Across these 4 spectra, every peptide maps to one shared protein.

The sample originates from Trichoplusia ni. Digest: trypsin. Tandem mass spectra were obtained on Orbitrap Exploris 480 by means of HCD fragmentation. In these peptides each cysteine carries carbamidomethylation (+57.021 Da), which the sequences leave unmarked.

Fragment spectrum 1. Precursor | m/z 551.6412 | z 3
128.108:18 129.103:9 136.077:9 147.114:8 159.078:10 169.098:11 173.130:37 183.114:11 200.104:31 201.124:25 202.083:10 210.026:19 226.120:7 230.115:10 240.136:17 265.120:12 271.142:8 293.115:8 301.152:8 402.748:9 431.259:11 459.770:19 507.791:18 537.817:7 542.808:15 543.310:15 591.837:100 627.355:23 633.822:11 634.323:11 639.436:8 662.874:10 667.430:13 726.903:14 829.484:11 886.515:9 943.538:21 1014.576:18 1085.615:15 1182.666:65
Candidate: VTGAAAPAAGGKNELVAR - 0.99
Ion assignments: 159.078 [internal TG], 169.098 [internal AP], 173.130 [a2], 183.114 [b2-18], 200.104 [internal GAA], 201.124 [b2], 230.115 [internal TGA], 240.136 [b3-18], 271.142 [internal GAAA], 301.152 [internal TGAA], 507.791 [y10^2], 543.310 [y11^2], 591.837 [y12^2], 627.355 [y13^2], 662.874 [y14^2], 726.903 [y16^2], 886.515 [y8], 943.538 [y9], 1014.576 [y10], 1085.615 [y11], 1182.666 [y12]

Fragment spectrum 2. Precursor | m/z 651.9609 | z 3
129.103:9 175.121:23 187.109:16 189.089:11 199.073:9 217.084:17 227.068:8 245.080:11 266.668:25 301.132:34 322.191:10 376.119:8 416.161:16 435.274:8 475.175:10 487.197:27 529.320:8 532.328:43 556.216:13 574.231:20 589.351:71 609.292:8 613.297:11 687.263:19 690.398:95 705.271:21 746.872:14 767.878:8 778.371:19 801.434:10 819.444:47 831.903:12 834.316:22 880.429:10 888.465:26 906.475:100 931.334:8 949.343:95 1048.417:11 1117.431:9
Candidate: YHDASMEDVSETGPLFR - 0.99
Ion assignments: 175.121 [y1], 187.109 [internal VS], 189.089 [internal SE-28], 199.073 [internal SE-18], 217.084 [internal SE], 227.068 [internal ED-18], 245.080 [internal ED], 266.668 [y4^2], 301.132 [b2], 322.191 [y2], 376.119 [internal MED], 416.161 [b3], 435.274 [y3], 475.175 [b8^2], 487.197 [b4], 532.328 [y4], 556.216 [b5-18], 574.231 [b5], 589.351 [y5], 687.263 [b6-18], 690.398 [y6], 705.271 [b6], 801.434 [y7-18], 819.444 [y7], 834.316 [b7], 888.465 [y8-18], 906.475 [y8], 931.334 [b8-18], 949.343 [b8], 1048.417 [b9], 1117.431 [b10-18]

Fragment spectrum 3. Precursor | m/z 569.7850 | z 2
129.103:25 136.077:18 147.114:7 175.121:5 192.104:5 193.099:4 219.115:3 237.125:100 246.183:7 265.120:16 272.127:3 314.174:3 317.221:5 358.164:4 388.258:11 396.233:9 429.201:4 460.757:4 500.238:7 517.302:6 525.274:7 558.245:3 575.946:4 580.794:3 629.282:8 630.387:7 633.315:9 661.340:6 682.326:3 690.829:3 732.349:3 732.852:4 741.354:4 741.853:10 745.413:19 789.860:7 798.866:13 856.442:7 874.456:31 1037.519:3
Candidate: TYEDLEAAVK - 0.99
Ion assignments: 129.103 [y1-18], 136.077 [imm Y], 147.114 [y1], 237.125 [a2], 246.183 [y2], 265.120 [b2], 272.127 [internal EAA], 314.174 [internal LEA], 317.221 [y3], 358.164 [internal EDL], 388.258 [y4], 429.201 [internal DLEA], 517.302 [y5], 630.387 [y6], 745.413 [y7], 856.442 [y8-18], 874.456 [y8], 1037.519 [y9]

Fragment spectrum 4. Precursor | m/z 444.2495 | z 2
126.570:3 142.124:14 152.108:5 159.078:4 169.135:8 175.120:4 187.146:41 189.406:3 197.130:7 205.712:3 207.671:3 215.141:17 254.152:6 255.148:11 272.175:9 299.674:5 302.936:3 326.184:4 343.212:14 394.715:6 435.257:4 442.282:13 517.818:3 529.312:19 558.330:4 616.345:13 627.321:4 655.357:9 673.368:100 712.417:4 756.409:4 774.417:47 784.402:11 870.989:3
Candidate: LTGSSVAPR - 0.99
Ion assignments: 159.078 [internal TG], 175.120 [y1], 187.146 [a2], 197.130 [b2-18], 215.141 [b2], 254.152 [b3-18], 255.148 [y2-17], 272.175 [y2], 299.674 [y6-18^2], 326.184 [y3-17], 343.212 [y3], 442.282 [y4], 529.312 [y5], 616.345 [y6], 655.357 [y7-18], 673.368 [y7], 756.409 [y8-18], 774.417 [y8]

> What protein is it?
Fibrosin-1-like protein isoform X1 (LOC113498910, A0A7E5W377).

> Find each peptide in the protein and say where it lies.
TYEDLEAAVK (75-84), LTGSSVAPR (142-150), YHDASMEDVSETGPLFR (195-211), VTGAAAPAAGGKNELVAR (212-229).

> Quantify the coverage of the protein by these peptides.
Coverage: 54 of 1372 residues, 4%.